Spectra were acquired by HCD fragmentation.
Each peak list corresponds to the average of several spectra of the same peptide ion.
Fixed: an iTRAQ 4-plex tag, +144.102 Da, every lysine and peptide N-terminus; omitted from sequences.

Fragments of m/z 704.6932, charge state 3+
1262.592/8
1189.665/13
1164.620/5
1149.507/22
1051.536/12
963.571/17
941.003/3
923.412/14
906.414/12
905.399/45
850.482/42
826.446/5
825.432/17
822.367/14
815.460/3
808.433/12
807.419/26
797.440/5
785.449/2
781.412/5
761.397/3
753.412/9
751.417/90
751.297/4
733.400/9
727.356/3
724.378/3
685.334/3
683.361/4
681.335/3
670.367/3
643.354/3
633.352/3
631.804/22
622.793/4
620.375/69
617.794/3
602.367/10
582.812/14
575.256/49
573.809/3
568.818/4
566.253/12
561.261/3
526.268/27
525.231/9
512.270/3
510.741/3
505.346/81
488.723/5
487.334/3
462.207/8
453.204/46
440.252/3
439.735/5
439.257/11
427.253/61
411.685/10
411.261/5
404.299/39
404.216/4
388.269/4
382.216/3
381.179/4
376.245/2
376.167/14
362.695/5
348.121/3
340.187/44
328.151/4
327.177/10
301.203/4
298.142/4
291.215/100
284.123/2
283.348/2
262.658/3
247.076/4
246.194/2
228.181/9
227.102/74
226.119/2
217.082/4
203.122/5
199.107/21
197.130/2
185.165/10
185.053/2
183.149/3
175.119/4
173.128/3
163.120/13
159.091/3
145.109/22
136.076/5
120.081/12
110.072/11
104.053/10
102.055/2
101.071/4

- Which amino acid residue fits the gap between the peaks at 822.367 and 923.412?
  The residue matching the gap of 101.045 is threonine (T), residue mass 101.048.

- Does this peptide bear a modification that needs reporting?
  Modified: yes (phosphorylation on S3).

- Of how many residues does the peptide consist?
  It contains 16 residues.

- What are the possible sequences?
  RGS[+79.9663]PEATPELVMDTLK - confident, 99%

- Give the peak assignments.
  y1 = 291.215; y5 = 751.417; y3 = 505.346; int(PE) = 227.102; y4 = 620.375; b3-H3PO4 = 427.253; b9^2 = 575.256; b7-H2O^2 = 453.204; b7-H2O = 905.399; int(PEL) = 340.187; y6 = 850.482; y2 = 404.299; b9-H3PO4^2 = 526.268; b9 = 1149.507; cleaved tag = 145.109; b10^2 = 631.804; int(TP) = 199.107; y7 = 963.571; b7-H3PO4 = 825.432; b7 = 923.412; b5^2 = 376.167; b6 = 822.367; b10-H3PO4^2 = 582.812; y9 = 1189.665; b9-H2O^2 = 566.253; b9-H3PO4 = 1051.536; b7-H2O 13C = 906.414; int(PELV) = 439.257; b5-H3PO4^2 = 327.177; y4-H2O = 602.367; b6^2 = 411.685; Imm-M = 104.053; y5-H2O = 733.400; b3 = 525.231; b10 = 1262.592; b7^2 = 462.207; b10-H3PO4 = 1164.620; b6-H3PO4^2 = 362.695; b7-H3PO4 13C = 826.446; int(MD) = 247.076; int(PEA) = 298.142; int(TPE) = 328.151; int(DT) = 217.082; b10-H2O^2 = 622.793; int(MDT) = 348.121; b11^2 = 681.335; b8^2 = 510.741; y3-H2O = 487.334; int(PELVMD) = 685.334; b4-H3PO4^2 = 262.658; b6-H3PO4 = 724.378; Imm-E = 102.055